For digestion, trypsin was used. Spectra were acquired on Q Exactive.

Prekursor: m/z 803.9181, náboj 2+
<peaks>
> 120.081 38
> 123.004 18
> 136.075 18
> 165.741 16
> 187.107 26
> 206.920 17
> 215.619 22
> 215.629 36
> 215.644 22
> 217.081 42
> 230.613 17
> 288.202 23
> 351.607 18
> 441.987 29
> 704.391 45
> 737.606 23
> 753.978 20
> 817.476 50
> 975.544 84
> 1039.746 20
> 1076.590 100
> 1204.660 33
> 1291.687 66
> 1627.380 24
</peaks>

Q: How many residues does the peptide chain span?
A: It contains 15 residues.

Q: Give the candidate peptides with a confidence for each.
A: TDVSQTGTLSLSELR
How sure: confident, 99%

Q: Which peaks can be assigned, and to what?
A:
int VS	187.107
b2	217.081
y2	288.202
y6	704.391
y7	817.476
y9	975.544
y10	1076.590
y11	1204.660
y12	1291.687

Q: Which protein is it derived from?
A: Zgc:136872 (LOC115565930, A0A671WTC6), residues 532 to 546.

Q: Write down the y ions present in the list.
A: y2, y6, y7, y9, y10, y11 and y12.

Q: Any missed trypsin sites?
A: None present.

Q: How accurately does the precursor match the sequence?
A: Computed m/z 803.9178, giving +0.4 ppm error.